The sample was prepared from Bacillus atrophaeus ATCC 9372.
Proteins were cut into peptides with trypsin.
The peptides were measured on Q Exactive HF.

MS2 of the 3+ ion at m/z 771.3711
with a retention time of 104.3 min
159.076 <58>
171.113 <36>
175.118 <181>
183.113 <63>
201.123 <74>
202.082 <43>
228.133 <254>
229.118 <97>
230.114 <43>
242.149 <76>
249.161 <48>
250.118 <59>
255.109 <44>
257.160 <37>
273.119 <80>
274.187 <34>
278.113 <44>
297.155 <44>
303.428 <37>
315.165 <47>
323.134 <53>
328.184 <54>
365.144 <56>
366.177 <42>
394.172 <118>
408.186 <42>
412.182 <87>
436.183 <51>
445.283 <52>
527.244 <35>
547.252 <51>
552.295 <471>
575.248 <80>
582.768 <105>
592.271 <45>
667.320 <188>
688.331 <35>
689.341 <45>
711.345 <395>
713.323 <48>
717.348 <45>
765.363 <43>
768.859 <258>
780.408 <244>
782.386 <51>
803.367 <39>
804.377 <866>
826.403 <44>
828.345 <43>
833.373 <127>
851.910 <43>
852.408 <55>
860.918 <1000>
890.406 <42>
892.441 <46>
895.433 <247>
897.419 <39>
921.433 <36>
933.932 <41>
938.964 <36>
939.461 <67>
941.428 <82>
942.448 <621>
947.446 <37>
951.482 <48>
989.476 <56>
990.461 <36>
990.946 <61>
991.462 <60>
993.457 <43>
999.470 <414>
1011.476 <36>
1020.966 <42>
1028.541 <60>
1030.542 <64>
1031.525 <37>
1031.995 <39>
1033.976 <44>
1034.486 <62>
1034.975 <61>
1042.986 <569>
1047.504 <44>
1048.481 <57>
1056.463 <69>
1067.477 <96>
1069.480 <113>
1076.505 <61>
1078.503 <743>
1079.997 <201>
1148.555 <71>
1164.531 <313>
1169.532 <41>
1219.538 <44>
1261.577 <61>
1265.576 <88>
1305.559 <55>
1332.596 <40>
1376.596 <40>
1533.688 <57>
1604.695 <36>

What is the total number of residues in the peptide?
Peptide length = 21 residues.

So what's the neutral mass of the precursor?
The neutral mass is 2311.091 Da, from (m/z − 1.00728) × 3.

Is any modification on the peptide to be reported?
No modifications to list.

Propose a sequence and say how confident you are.
1. GVASNYLADRTPGDDIDMFVR (0.99)

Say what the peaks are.
175.118 y1 +R; 274.187 y2 +V; 552.295 y4 +MF; 667.320 y5 +D; 780.408 y6 +I; 895.433 y7 +D; 1067.477 y9 +GD; 1164.531 y10 +P; 582.768 y10(2+); 1265.576 y11 +T; 711.345 y12(2+) +R; 768.859 y13(2+) +D; 804.377 y14(2+) +A; 860.918 y15(2+) +L; 942.448 y16(2+) +Y; 999.470 y17(2+) +N; 1042.986 y18(2+) +S; 1078.503 y19(2+) +A; 228.133 b3 +GVA; 315.165 b4 +S; 592.271 b6 +NY; 1148.555 b11; 257.160 y2-17; 851.910 y15-18(2+); 852.408 y15-17(2+); 933.932 y16-17(2+); 990.461 y17-18(2+); 1033.976 y18-18(2+); 297.155 b4-18; 412.182 b5-17; 575.248 b6-17; 688.331 b7-17; 765.363 parent-18(3+); 159.076 internal AS; 171.113 internal VA; 201.123 internal DI-28; 202.082 internal SN; 229.118 internal DI; 250.118 internal NY-28; 255.109 internal ASN-18; 273.119 internal ASN; 278.113 internal NY; 365.144 internal SNY; 436.183 internal ASNY; 1034.486 y18-18(2+) isotope

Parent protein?
Bifunctional cytochrome P450/NADPH--P450 reductase (BATR1942_01195, A0ABN3Z921), residues 875 to 895.

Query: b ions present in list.
b3, b4, b6 and b11.